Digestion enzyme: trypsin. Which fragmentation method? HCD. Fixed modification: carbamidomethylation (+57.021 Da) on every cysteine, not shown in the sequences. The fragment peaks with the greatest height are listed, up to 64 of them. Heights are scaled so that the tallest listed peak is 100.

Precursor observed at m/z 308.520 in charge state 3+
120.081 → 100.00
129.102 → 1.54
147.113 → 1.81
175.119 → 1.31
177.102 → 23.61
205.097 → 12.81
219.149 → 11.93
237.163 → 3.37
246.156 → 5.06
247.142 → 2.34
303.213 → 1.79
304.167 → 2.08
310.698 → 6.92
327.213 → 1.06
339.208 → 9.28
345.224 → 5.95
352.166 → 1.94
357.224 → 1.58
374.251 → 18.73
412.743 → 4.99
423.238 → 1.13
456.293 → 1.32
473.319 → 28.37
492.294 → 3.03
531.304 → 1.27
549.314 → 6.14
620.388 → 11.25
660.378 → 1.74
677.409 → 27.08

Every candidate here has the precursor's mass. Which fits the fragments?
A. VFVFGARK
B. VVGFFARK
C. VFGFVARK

Best fit: C
Totals of matched b and y ions: 7 for A, 4 for B and 12 for C.

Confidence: confident, 99%
Explained peaks: 147.113 [y1], 303.213 [y2], 374.251 [y3], 473.319 [y4], 237.163 [y4 2+], 620.388 [y5], 310.698 [y5 2+], 677.409 [y6], 339.208 [y6 2+], 412.743 [y7 2+], 247.142 [b2], 304.167 [b3], 129.102 [y1-H2O], 357.224 [y3-NH3], 456.293 [y4-NH3], 660.378 [y6-NH3], 219.149 [a2], 177.102 [internal FG-CO], 205.097 [internal FG], 327.213 [internal VAR], 352.166 [internal FGF], 120.081 [immonium F]